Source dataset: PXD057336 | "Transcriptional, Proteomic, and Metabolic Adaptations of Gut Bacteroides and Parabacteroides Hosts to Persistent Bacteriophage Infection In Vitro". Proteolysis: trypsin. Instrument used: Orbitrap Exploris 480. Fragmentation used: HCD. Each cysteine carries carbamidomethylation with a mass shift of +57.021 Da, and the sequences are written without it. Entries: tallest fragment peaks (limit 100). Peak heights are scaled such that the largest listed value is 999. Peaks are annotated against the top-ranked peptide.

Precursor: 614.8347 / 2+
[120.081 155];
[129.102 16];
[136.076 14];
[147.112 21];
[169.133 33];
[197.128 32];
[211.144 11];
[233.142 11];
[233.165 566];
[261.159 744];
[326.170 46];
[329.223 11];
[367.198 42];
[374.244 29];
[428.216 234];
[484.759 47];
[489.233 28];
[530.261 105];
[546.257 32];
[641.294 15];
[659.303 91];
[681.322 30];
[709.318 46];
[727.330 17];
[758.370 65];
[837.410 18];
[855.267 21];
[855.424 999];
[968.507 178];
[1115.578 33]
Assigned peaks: 147.112 is y1 | 367.198 is y3 | 530.261 is y4 | 659.303 is y5 | 758.370 is y6 | 855.424 is y7 | 428.216 is y7++ | 968.507 is y8 | 484.759 is y8++ | 1115.578 is y9 | 261.159 is b2 | 374.244 is b3 | 129.102 is y1-H2O | 641.294 is y5-H2O | 837.410 is y7-H2O | 233.165 is a2 | 169.133 is internal PV-CO | 197.128 is internal PV | 211.144 is internal IP | 326.170 is internal PVE | 489.233 is internal PVEY | 546.257 is internal PVEYG | 709.318 is internal PVEYGY | 120.081 is immonium F | 136.076 is immonium Y
Leading candidate: LFIPVEYGYK
Chance of being right: 99%
Modifications: none
Calculated monoisotopic mass: 1227.6540 Da
Precursor error: +0.7 ppm
Bond coverage: 8 of 9